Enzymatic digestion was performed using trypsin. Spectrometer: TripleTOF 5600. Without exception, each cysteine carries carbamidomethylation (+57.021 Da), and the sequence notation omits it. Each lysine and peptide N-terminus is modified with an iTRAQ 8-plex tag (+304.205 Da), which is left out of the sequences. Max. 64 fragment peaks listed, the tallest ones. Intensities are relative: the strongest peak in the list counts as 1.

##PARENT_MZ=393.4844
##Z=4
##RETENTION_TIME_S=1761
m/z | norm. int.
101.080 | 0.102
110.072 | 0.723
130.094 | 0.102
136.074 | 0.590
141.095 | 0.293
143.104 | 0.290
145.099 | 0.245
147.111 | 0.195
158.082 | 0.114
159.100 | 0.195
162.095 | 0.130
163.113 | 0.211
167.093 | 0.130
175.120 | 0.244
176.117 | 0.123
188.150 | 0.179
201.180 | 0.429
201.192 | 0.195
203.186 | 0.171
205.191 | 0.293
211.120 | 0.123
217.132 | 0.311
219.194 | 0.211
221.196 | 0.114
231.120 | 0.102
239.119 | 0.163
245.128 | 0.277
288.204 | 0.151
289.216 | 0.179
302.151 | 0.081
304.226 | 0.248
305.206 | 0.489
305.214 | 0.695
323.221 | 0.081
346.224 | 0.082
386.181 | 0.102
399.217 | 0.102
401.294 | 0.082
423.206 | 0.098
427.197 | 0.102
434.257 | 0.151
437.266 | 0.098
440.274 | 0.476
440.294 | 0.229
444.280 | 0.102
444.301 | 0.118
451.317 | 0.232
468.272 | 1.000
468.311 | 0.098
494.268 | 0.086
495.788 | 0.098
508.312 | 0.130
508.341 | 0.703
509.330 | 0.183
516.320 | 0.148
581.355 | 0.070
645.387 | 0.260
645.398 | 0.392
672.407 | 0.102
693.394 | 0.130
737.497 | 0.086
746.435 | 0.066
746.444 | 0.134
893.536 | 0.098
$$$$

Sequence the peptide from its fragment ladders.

Taking the precursor at m/z 393.4844 with its charge of 4+, we get a neutral mass of 1569.908 Da.

y series, reading in from the C-terminus, initial value water plus a proton (19.018):
y1 451.317: +432.299 = K(+304.21)
y2 508.341: +57.024 = G
y3 645.398: +137.057 = H
y4 746.444: +101.046 = T
Taking the last y ion from MH+ leaves 824.47 = a gap that this step does not resolve

Reading from the N-terminal end, the b series starts at a proton (1.007):
b1 468.272: +467.265 = Y with the terminal +304.21
b2 581.355: +113.083 = L/I

From b 581.355, y 746.444 and the neutral mass: 244.12 = possibly F + P, or L/I + M

Putting the steps together: YL{244.12}THGK. This is not a full sequence. Mass does not tell L from I, so L stands for either.

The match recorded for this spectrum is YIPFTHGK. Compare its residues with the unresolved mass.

The gap of 244.12 is PF, calculated 244.121.
Whole peptide: calculated 1569.913 Da, measured 1569.908.

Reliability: very high
Peak assignments:
110.07 immonium H
136.07 immonium Y
305.21 tag ion
386.18 internal FTH
440.27 a1
451.32 y1
468.27 b1
495.79 y6(2+)
508.34 y2
581.36 b2
645.40 y3
746.44 y4